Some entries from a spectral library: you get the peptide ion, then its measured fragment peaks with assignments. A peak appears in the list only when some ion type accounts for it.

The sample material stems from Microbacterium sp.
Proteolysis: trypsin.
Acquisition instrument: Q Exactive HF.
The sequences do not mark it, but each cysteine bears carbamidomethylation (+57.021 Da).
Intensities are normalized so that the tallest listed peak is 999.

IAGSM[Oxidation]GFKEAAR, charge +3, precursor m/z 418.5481
120.081, 634 F immonium
157.133, 999 a2+
175.119, 675 y1+
185.129, 240 b2+
317.192, 294 y3+
446.237, 529 y4+
535.256, 198 y10++
538.777, 541 y11-CH4SO++
570.779, 231 y11++
574.331, 760 y5+
778.419, 810 y7+
Conf.: 99%

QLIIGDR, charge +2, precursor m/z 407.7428
84.045, 55 Q-NH3 immonium
86.097, 999 L/I immonium
101.071, 44 a1+
158.092, 30 y1-NH3+
175.119, 446 y1+
214.155, 293 a2+
224.139, 377 b2-H2O+
225.123, 39 b2-NH3+
242.150, 84 b2+
330.140, 88 y3-NH3+
337.226, 32 b3-H2O+
338.210, 40 b3-NH3+
347.167, 636 y3+
398.735, 158 parent-H2O++
450.309, 38 b4-H2O+
460.251, 658 y4+
573.335, 575 y5+
Conf.: 99%

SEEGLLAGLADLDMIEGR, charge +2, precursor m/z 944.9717
187.071, 190 internal EG
217.082, 808 b2+
232.140, 179 y2+
300.157, 233 internal EGL
361.182, 176 y3+
403.148, 199 b4+
498.219, 294 b5-H2O+
605.302, 231 y5+
720.321, 168 y6+
948.453, 210 y8+
949.453, 243 y8+ 13C
1019.482, 654 y9+
1189.579, 999 y11+
1260.621, 641 y12+
1373.720, 401 y13+
Conf.: 99%